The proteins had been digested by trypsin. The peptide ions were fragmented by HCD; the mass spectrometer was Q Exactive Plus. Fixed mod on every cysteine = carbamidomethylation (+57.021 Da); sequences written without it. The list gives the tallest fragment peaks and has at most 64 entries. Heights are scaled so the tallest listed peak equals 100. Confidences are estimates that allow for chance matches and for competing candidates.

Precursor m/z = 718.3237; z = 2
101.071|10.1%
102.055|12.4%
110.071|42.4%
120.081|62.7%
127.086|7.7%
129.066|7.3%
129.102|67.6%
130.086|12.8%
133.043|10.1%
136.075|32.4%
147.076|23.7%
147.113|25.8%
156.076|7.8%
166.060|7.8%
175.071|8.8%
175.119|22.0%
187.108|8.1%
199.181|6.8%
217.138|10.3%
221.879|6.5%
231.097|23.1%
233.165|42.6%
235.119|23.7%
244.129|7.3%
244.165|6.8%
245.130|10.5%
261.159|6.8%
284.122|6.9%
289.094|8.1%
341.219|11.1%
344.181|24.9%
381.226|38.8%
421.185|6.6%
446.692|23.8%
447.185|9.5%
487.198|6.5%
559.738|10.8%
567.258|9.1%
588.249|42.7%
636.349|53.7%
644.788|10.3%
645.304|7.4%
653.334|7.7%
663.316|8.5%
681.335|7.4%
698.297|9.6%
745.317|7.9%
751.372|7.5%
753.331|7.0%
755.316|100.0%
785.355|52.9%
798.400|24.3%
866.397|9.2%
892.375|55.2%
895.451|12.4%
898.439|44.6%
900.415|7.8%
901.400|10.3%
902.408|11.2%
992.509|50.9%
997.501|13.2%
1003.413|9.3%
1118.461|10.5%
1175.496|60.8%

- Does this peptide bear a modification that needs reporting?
  No, there is none to report.

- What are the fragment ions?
  102.055 -> imm(E); 110.071 -> imm(H); 120.081 -> imm(F); 147.076 -> SS-CO internal; 175.071 -> SS internal; 175.119 -> y1; 233.165 -> a2; 261.159 -> b2; 284.122 -> GPE internal; 421.185 -> GPEH internal; 446.692 -> y8++; 559.738 -> y10++; 567.258 -> y5; 588.249 -> y11++; 644.788 -> y12++; 663.316 -> b6-H2O; 681.335 -> b6; 698.297 -> y6; 755.316 -> y7; 892.375 -> y8; 1003.413 -> y9-H2O; 1118.461 -> y10; 1175.496 -> y11

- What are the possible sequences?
  FLGPEHGMSSMSR, probability 0.99

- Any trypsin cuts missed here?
  None were missed.